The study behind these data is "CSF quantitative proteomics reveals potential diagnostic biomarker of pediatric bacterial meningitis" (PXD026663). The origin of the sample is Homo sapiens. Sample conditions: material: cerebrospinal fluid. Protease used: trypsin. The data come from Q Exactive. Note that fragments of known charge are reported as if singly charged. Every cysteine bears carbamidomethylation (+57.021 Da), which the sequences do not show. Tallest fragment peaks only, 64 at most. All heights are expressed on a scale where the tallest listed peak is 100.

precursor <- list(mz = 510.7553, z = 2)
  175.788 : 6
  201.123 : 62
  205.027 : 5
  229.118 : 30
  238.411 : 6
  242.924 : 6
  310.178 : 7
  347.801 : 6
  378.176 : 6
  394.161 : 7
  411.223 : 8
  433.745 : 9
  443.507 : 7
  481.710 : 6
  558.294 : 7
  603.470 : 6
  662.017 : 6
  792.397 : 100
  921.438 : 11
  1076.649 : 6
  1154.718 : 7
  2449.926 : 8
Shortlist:
1. VESFFTYK 0.99
Modified residues: none | Chemical formula: C50H69N9O14 | Theoretical neutral mass: 1019.4964 Da | Explained intensity: 70% | Backbone bonds with an ion: 5 of 7 | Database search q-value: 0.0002 | From protein: Transmembrane protein 132C (TMEM132C, Q8N3T6) | Species: Homo sapiens | Neutral mass: 1019.496 Da | Order taken from the database: S3-F4, Y7-K8
Ions assigned:
y2 310.178
y3 411.223
y4 558.294
y6 792.397
y7 921.438
b2 229.118
a2 201.123